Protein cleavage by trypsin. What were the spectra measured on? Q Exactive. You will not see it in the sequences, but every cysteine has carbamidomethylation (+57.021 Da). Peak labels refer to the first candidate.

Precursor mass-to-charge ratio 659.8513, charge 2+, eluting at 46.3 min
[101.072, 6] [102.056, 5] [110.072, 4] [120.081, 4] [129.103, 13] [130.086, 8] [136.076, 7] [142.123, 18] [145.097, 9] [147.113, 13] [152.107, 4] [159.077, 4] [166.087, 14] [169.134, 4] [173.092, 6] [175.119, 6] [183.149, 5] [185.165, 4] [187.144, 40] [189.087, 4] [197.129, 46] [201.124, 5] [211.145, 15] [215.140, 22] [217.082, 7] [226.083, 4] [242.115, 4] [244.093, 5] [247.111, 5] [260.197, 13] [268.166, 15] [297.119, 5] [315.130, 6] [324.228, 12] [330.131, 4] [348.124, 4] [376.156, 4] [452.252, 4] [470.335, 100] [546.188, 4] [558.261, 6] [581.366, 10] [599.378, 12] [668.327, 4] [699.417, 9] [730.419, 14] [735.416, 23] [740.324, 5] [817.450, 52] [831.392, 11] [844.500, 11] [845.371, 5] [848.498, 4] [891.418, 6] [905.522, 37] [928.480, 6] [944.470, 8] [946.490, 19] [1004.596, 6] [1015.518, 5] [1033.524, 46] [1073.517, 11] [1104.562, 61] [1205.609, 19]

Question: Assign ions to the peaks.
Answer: {"immonium E": 102.056, "y1-18": 129.103, "y1-17": 130.086, "TA-28 internal": 145.097, "y1": 147.113, "AS internal": 159.077, "TA internal": 173.092, "PL-28 internal": 183.149, "a2": 187.144, "SE-28 internal": 189.087, "b2-18": 197.129, "PL internal": 211.145, "b2": 215.140, "SE internal": 217.082, "y2": 260.197, "b3-18": 268.166, "PLI internal": 324.228, "ESM internal": 348.124, "y4": 470.335, "y5-18": 581.366, "y5": 599.378, "y6": 730.419, "y7": 817.450, "y8-18": 928.480, "y8": 946.490, "y9-18": 1015.518, "y9": 1033.524, "y10": 1104.562, "y11": 1205.609}

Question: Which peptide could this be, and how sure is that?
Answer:
* ITASESMEPLIK	confident, 99%

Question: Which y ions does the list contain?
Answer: y1, y2, y4, y5, y6, y7, y8, y9, y10 and y11.

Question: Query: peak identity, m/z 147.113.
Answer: m/z 147.113: y1, the last residue (K), charge 1+.